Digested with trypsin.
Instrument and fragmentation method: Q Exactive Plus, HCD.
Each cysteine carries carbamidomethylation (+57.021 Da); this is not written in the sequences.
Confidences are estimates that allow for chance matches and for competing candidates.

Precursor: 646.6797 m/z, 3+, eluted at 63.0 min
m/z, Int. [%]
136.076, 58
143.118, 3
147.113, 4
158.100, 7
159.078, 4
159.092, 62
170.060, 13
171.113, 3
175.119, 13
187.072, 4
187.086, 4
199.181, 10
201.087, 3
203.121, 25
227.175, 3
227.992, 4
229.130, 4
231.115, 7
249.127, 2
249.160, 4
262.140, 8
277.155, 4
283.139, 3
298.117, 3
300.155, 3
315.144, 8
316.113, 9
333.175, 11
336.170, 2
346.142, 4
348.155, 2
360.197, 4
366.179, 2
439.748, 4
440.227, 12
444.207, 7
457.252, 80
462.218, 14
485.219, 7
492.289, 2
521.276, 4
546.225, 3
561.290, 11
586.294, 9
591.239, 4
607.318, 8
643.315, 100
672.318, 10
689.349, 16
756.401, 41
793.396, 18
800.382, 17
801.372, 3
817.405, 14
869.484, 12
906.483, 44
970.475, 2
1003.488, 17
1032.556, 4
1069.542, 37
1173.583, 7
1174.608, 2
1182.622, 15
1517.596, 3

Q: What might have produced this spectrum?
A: AAVLHDWLYLIGEPGQR
Est. probability: 0.99

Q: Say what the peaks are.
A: 175.119 (y1), 360.197 (y3), 457.252 (y4), 229.130 (y4^2+), 586.294 (y5), 643.315 (y6), 756.401 (y7), 869.484 (y8), 1032.556 (y9), 492.289 (b5), 607.318 (b6), 793.396 (b7), 906.483 (b8), 1069.542 (b9), 1182.622 (b10), 440.227 (y4-NH3), 143.118 (internal AV-CO), 159.078 (internal GE-CO), 171.113 (internal AV), 187.072 (internal GE), 199.181 (internal LI-CO), 227.175 (internal LI), 249.160 (internal LY-CO), 277.155 (internal LY), 283.139 (internal PGQ), 300.155 (internal IGE), 366.179 (internal LHD), 136.076 (imm Y), 159.092 (imm W)
Likely also present: MVDAEFAGIWQQVEADK, charge 3, m/z 646.31; its peaks: 147.113 (y1), 231.115 (b2), 262.140 (y2), 333.175 (y3), 346.142 (b3), 462.218 (y4), 546.225 (b5), 561.290 (y5), 689.349 (y6), 817.405 (y7), 1003.488 (y8), 1173.583 (y10)